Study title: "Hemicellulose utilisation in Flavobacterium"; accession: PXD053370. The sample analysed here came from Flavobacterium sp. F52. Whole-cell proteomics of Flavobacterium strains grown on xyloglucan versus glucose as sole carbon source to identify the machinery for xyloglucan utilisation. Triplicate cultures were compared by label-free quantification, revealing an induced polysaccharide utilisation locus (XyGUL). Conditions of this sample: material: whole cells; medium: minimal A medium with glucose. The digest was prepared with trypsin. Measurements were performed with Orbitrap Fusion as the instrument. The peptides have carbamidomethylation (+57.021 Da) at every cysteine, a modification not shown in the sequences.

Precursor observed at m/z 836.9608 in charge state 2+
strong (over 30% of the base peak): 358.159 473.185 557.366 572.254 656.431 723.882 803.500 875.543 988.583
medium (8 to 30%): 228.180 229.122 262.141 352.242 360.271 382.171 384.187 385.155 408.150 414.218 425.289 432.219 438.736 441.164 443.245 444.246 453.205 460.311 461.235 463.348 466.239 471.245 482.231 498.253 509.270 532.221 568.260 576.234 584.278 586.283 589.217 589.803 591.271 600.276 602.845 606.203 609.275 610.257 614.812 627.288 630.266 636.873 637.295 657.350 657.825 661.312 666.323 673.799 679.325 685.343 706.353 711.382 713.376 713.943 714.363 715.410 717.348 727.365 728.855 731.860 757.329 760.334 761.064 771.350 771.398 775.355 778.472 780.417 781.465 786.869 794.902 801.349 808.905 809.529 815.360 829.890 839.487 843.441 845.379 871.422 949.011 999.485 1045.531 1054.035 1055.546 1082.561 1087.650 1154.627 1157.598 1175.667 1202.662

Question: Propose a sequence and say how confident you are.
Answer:
1. IEDLDVNAFVPTIVK (99%)

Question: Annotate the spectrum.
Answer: 358.159 is b3+; 460.311 is y4+; 471.245 is b4+; 473.185 is internal-EDLD; 557.366 is y5+; 568.260 is b5-H2O+; 656.431 is y6+; 685.343 is b6+; 780.417 is y14++; 803.500 is y7+; 988.583 is y9+; 999.485 is b9-H2O+; 1087.650 is y10+; 1202.662 is y11+

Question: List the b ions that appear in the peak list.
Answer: b3, b4 and b6.

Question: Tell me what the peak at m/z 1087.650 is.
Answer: It is y10+ at m/z 1087.650: the last 10 residues (VNAFVPTIVK), charge 1+.

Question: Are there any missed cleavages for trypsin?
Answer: Missed sites: 0.